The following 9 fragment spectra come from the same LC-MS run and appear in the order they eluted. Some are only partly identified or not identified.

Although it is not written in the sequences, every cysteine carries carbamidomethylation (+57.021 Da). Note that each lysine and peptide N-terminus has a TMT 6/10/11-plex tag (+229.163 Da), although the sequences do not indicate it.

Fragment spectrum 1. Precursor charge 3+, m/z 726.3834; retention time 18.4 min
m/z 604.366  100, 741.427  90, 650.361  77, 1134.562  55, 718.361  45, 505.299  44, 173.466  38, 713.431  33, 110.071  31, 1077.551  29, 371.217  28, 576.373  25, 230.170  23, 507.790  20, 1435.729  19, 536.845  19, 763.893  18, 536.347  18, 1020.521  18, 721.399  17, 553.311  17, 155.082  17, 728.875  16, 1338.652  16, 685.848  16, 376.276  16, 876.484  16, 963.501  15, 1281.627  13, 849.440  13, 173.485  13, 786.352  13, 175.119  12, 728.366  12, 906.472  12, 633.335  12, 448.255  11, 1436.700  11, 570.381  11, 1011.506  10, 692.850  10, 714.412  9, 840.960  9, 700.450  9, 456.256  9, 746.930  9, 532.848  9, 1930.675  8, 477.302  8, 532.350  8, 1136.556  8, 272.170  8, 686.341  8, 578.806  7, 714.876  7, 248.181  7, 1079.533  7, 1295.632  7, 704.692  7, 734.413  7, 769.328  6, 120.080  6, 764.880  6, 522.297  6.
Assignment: AGFVHPGFGGGGGGAAPPPSPR picked at isotope +1 - very strong, 99%
Mods: only the fixed ones
Matched intensity: 70%
Measured neutral mass: 2176.128 Da (M+1 peak)
Peaks accounted for: 175.119 is y1, 272.170 is y2, 456.256 is y4, 553.311 is y5, 650.361 is y6, 721.399 is y7, 906.472 is y10, 963.501 is y11, 1020.521 is y12, 1077.551 is y13, 1134.562 is y14, 1281.627 is y15, 1338.652 is y16, 1435.729 is y17, 718.361 is y17++, 505.299 is b3, 604.366 is b4, 741.427 is b5, 371.217 is b5++, 448.255 is b7++, 578.806 is b10++, 692.850 is b14++, 728.366 is b15++, 763.893 is b16++, 633.335 is y6-NH3, 477.302 is a3, 576.373 is a4, 713.431 is a5, 155.082 is internal-PG, 110.071 is immonium H, 120.080 is immonium F, 230.170 is intact tag

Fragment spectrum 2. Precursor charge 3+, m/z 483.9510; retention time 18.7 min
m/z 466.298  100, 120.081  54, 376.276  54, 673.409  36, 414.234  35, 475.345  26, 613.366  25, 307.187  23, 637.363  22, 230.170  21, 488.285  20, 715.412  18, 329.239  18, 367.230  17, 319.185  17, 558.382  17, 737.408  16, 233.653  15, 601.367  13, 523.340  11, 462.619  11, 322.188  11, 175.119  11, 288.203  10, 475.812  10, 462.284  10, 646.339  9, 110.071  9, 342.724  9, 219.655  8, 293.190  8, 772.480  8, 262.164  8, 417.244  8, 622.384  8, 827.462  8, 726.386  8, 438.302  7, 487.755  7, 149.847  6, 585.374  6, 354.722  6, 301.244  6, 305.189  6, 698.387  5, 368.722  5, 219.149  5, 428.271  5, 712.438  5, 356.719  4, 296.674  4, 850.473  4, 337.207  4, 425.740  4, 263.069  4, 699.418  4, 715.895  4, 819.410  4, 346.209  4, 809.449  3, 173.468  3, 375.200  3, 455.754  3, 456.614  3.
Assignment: VHFVDM[Oxidation]VK picked at isotope +1 - very strong, 99%
Mods: oxidation on M6
Matched intensity: 64%
Measured neutral mass: 1448.831 Da (M+1 peak)
Peaks accounted for: 376.276 is y1, 475.345 is y2, 622.384 is y3, 737.408 is y4, 329.239 is b1, 466.298 is b2, 233.653 is b2++, 613.366 is b3, 307.187 is b3++, 712.438 is b4, 356.719 is b4++, 827.462 is b5, 414.234 is b5++, 487.755 is b6++, 558.382 is y3-CH4SO, 673.409 is y4-CH4SO, 772.480 is y5-CH4SO, 809.449 is b5-H2O, 301.244 is a1, 438.302 is a2, 585.374 is a3, 462.284 is p-CH4SO+++, 263.069 is internal-DM[Oxidation], 110.071 is immonium H, 120.081 is immonium F, 230.170 is intact tag, 462.619 is p-CH4SO+++ iso1

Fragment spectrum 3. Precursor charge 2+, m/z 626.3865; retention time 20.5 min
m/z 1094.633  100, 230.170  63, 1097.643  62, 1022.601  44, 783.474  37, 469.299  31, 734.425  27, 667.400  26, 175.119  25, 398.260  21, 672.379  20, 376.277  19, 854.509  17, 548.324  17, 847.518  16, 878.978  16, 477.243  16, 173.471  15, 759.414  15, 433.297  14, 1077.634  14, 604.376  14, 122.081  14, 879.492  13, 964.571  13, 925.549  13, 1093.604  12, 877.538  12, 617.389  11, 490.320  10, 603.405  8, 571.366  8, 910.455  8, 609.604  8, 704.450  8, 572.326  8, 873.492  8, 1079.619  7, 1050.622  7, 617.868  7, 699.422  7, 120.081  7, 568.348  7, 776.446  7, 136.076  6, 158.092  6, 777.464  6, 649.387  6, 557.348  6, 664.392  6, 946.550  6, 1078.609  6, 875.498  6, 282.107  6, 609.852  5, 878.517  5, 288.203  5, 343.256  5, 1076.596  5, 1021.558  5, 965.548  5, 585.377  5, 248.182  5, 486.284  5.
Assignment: PAAPTPLSLR - very strong, 99%
Mods: only the fixed ones
Matched intensity: 33%
Measured neutral mass: 1250.758 Da
Peaks accounted for: 175.119 is y1, 288.203 is y2, 585.377 is y5, 783.474 is y7, 854.509 is y8, 925.549 is y9, 398.260 is b2, 469.299 is b3, 667.400 is b5, 877.538 is b7, 964.571 is b8, 158.092 is y1-NH3, 568.348 is y5-NH3, 649.387 is b5-H2O, 946.550 is b8-H2O, 617.389 is p-H2O++, 617.868 is p-NH3++, 230.170 is intact tag

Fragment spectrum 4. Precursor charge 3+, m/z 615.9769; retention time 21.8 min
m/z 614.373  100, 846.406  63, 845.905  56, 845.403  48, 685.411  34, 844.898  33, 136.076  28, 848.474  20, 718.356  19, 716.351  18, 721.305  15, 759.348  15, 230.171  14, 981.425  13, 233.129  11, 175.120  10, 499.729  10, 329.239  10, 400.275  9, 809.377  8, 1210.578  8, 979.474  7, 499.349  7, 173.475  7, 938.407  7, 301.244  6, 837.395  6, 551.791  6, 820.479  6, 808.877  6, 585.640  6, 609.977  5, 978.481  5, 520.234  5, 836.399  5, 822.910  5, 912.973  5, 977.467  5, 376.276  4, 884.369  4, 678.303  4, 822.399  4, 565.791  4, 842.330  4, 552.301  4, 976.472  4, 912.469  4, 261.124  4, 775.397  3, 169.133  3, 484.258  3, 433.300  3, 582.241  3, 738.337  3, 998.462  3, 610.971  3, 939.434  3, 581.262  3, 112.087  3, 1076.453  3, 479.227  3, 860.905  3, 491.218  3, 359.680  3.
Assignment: unassigned
Measured neutral mass: 1844.909 Da

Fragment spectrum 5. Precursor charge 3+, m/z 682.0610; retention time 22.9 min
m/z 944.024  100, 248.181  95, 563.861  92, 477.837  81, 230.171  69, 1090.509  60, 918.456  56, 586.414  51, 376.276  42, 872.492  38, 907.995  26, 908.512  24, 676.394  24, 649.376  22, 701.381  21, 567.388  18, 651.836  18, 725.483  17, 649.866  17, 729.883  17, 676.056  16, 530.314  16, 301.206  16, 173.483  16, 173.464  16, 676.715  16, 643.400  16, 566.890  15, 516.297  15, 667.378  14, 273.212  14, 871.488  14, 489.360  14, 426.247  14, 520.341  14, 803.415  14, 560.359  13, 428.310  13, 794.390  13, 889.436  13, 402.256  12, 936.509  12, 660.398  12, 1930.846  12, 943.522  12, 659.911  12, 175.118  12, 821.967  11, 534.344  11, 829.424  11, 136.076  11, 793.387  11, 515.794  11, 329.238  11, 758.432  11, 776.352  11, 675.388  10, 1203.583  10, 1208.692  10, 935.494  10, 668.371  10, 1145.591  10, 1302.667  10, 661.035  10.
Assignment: ATQLCN[Deamidated]GDLVRPLK - very strong, 99%
Mods: deamidation on N6
Matched intensity: 49%
Measured neutral mass: 2043.161 Da
Peaks accounted for: 376.276 is y1, 489.360 is y2, 586.414 is y3, 477.837 is y6++, 563.861 is y8++, 701.381 is y10++, 821.967 is y12++, 872.492 is y13++, 301.206 is b1, 402.256 is b2, 530.314 is b3, 643.400 is b4, 918.456 is b6, 1090.509 is b8, 1203.583 is b9, 1302.667 is b10, 729.883 is b11++, 725.483 is y4-NH3, 273.212 is a1, 676.056 is p-H2O+++, 676.394 is p-NH3+++, 230.171 is intact tag

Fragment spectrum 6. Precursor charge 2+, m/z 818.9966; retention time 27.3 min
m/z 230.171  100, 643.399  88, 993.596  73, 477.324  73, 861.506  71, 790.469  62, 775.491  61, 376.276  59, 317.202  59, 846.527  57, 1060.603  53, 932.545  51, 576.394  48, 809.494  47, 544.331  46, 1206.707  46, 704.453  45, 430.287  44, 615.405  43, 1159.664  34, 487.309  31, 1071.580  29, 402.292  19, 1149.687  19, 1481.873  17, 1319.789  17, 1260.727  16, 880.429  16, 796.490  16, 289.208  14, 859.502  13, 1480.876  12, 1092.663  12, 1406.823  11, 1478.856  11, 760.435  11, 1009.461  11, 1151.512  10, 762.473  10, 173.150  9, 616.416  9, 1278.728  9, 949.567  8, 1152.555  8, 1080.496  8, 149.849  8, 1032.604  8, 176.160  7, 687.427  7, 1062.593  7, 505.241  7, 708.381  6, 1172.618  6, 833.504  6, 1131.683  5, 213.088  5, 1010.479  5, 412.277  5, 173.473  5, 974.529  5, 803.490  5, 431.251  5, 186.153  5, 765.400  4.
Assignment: SLGGVFAAQVTK picked at isotope +1 - very strong, 99%
Mods: only the fixed ones
Matched intensity: 82%
Measured neutral mass: 1635.979 Da (M+1 peak)
Peaks accounted for: 376.276 is y1, 477.324 is y2, 576.394 is y3, 704.453 is y4, 775.491 is y5, 846.527 is y6, 993.596 is y7, 1092.663 is y8, 1149.687 is y9, 1206.707 is y10, 1319.789 is y11, 317.202 is b1, 430.287 is b2, 487.309 is b3, 544.331 is b4, 643.399 is b5, 790.469 is b6, 861.506 is b7, 932.545 is b8, 1060.603 is b9, 1159.664 is b10, 1260.727 is b11, 687.427 is y4-NH3, 1131.683 is y9-H2O, 412.277 is b2-H2O, 289.208 is a1, 402.292 is a2, 615.405 is a5, 762.473 is a6, 1032.604 is a9, 809.494 is p-H2O++, 230.171 is intact tag

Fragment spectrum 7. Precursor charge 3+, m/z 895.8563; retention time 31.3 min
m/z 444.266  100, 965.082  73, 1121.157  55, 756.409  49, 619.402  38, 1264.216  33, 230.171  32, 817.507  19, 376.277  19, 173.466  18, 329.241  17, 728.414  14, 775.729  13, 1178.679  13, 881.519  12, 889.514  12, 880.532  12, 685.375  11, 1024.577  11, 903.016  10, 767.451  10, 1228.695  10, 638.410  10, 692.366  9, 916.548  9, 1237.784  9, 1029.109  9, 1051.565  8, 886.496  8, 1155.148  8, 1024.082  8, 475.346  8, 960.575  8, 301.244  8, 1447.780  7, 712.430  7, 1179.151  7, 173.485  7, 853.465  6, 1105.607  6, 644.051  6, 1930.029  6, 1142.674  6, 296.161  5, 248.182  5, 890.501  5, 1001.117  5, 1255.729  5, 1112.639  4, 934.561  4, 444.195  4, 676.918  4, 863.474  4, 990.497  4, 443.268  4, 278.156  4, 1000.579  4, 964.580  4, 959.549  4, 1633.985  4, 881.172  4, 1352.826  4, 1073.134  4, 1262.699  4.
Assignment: VDPSGAPPTPLADKLEYVK picked at isotope +1 - very strong, 99%
Mods: only the fixed ones
Matched intensity: 75%
Measured neutral mass: 2684.547 Da (M+1 peak)
Peaks accounted for: 376.277 is y1, 475.346 is y2, 638.410 is y3, 767.451 is y4, 880.532 is y5, 1237.784 is y6, 619.402 is y6++, 1352.826 is y7, 676.918 is y7++, 712.430 is y8++, 1633.985 is y10, 817.507 is y10++, 916.548 is y12++, 965.082 is y13++, 1029.109 is y15++, 1121.157 is y17++, 1178.679 is y18++, 329.241 is b1, 444.266 is b2, 685.375 is b5, 756.409 is b6, 853.465 is b7, 1051.565 is b9, 1447.780 is b13, 903.016 is b14++, 959.549 is b15++, 1024.082 is b16++, 1105.607 is b17++, 1155.148 is b18++, 1112.639 is y17-NH3++, 301.244 is a1, 728.414 is a6, 889.514 is p-H2O+++, 296.161 is internal-PPT, 230.171 is intact tag, 1024.577 is b16++ iso1

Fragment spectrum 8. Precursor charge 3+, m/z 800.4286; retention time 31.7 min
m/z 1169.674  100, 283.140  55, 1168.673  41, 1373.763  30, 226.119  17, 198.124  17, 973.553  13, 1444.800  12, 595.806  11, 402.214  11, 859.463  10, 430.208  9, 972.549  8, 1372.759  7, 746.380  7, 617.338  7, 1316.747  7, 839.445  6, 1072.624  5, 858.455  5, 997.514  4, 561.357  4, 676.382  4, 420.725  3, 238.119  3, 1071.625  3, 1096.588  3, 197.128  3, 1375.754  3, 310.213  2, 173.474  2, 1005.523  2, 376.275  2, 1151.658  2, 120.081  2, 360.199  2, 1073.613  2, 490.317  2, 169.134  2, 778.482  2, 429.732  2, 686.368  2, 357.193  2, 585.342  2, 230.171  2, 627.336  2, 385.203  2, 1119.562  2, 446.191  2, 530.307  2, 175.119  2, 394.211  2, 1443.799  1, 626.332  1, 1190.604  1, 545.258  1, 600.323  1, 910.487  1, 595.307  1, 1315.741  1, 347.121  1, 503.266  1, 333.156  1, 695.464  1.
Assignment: EAAANTAFNAIVSAYN[Deamidated]ANK - strong, 90%
Mods: deamidation on N16
Matched intensity: 9%
Measured neutral mass: 2398.264 Da
Peaks accounted for: 376.275 is y1, 490.317 is y2, 561.357 is y3, 676.382 is y4, 839.445 is y5, 910.487 is y6, 997.514 is y7, 1096.588 is y8, 686.368 is b5, 858.455 is b7, 1005.523 is b8, 1119.562 is b9, 1190.604 is b10, 120.081 is immonium F, 230.171 is intact tag

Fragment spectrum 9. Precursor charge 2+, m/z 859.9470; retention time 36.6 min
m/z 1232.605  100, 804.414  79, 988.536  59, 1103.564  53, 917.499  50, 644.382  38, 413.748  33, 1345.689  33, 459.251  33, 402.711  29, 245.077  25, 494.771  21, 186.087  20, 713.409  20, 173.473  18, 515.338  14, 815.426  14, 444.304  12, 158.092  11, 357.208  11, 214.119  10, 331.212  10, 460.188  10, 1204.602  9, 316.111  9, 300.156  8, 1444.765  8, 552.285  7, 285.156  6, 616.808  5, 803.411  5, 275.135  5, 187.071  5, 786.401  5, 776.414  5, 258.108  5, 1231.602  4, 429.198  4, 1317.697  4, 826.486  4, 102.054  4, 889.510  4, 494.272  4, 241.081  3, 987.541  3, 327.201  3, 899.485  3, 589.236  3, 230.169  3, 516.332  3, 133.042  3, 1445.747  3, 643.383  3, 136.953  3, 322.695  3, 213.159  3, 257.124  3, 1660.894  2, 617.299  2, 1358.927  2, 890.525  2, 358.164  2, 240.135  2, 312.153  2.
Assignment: TIAECLADELVNAA - very strong, 99%
Mods: only the fixed ones
Matched intensity: 68%
Measured neutral mass: 1717.879 Da
Termini: one end was not made by the enzyme
Peaks accounted for: 275.135 is y3, 444.304 is b2, 515.338 is b3, 644.382 is b4, 804.414 is b5, 917.499 is b6, 988.536 is b7, 1103.564 is b8, 1232.605 is b9, 1345.689 is b10, 1444.765 is b11, 257.124 is y3-H2O, 258.108 is y3-NH3, 786.401 is b5-H2O, 899.485 is b6-H2O, 776.414 is a5, 1317.697 is a10, 158.092 is internal-NA-CO, 186.087 is internal-NA, 187.071 is internal-AD, 213.159 is internal-LV, 214.119 is internal-VN, 245.077 is internal-DE, 285.156 is internal-VNA, 300.156 is internal-LAD, 327.201 is internal-LVN, 358.164 is internal-DEL, 429.198 is internal-LADE, 460.188 is internal-CLAD, 102.054 is immonium E, 133.042 is immonium C(cam), 230.169 is intact tag

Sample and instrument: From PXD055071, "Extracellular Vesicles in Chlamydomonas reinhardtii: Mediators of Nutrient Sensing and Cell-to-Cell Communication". The specimen is from Chlamydomonas reinhardtii. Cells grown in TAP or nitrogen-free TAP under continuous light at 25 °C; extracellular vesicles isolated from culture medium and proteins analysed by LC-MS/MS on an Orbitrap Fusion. Sample conditions: material: extracellular vesicles from culture medium. Proteolysis was carried out with trypsin. Note that the data were acquired on Orbitrap Fusion with HCD fragmentation.